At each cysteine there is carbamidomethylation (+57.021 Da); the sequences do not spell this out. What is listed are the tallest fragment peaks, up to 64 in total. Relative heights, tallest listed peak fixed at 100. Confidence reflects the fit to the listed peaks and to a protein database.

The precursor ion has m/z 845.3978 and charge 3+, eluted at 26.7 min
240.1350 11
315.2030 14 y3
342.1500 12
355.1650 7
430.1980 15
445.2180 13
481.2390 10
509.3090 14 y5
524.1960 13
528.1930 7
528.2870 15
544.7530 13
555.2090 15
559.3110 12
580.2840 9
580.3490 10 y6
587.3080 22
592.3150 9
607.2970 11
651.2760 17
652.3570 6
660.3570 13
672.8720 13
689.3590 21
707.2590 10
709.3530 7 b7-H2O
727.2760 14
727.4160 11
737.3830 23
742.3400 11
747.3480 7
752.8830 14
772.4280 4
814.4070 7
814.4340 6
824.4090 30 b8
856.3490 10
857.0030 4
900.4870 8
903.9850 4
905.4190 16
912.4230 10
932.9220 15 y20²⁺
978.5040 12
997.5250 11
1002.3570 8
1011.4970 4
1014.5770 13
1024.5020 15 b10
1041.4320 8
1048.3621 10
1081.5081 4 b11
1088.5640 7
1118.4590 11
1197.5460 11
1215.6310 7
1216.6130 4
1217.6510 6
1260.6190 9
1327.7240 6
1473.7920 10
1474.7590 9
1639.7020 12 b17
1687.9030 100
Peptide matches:
1) EQLLGEGPEAGADADADAEDAPPPAK | probable
Protein match: RNA helicase (CHLRE_06g291150v5, A0A2K3DQE6); Location: 537-562

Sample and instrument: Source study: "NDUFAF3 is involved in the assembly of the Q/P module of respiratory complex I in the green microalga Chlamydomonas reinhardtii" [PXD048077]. Taxon: Chlamydomonas reinhardtii. Experimental condition: material: purified mitochondria; extract: immunoprecipitation eluate. Enzymatic digestion was performed using trypsin. The peptides were measured on Q Exactive.